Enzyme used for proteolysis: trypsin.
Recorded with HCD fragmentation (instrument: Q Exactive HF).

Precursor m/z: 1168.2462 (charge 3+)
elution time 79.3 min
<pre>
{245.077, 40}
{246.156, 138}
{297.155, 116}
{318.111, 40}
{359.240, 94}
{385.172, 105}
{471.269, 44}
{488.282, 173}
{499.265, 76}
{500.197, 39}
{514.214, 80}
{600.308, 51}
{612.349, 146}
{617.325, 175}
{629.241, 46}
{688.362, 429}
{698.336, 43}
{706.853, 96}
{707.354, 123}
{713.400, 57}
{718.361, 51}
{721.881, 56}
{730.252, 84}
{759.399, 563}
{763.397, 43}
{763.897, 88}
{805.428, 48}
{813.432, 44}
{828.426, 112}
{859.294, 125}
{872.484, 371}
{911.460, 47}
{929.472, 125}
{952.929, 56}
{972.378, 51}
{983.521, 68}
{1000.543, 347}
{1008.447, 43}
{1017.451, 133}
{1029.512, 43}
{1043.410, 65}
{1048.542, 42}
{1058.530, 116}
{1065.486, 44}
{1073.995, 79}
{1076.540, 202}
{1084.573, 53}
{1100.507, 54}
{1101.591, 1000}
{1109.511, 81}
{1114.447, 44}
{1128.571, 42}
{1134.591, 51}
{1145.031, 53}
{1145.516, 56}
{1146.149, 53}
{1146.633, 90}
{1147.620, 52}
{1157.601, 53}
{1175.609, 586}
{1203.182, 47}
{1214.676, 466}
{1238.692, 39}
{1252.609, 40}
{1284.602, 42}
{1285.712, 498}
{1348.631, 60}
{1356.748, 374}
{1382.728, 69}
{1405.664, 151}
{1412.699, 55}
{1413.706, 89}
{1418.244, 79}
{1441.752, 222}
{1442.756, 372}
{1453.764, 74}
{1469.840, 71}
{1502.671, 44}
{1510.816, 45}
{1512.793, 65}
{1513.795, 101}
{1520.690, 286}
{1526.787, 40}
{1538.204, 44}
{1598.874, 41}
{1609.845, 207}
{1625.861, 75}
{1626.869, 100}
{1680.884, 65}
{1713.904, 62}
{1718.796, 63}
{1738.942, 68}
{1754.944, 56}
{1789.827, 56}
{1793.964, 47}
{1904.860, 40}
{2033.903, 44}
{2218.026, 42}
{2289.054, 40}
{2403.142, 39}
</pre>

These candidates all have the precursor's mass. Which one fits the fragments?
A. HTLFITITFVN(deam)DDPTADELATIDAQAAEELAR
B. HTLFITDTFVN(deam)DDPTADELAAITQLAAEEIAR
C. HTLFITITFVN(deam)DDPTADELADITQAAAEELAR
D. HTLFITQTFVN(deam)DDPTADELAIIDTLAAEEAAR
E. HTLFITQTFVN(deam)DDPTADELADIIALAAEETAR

Option B.

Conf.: strong
Labelled peaks:
ion	m/z
y2	246.156
y3	359.240
y4	488.282
y5	617.325
y6	688.362
y7	759.399
y8	872.484
y9	1000.543
y10	1101.591
y11	1214.676
y12	1285.712
y13	1356.748
y14	1469.840
y15	1598.874
y16	1713.904
b4	499.265
b5	612.349
b6	713.400
b7	828.426
b8	929.472
b9	1076.540
b10	1175.609
b12	1405.664
b13	1520.690
b15	1718.796
b16	1789.827
b17	1904.860
b17^2	952.929
b18	2033.903
b18^2	1017.451
b19^2	1073.995
b20	2218.026
b20^2	1109.511
b21	2289.054
b21^2	1145.031
y9-NH3	983.521
b8-H2O	911.460
b9-H2O	1058.530
b10-H2O	1157.601
b13-H2O	1502.671
b18-H2O^2	1008.447
b19-NH3^2	1065.486
b20-H2O^2	1100.507
a4	471.269
a9	1048.542
a10	1147.620
int(DE)	245.077
int(DPTA)	385.172
int(PTADE)	514.214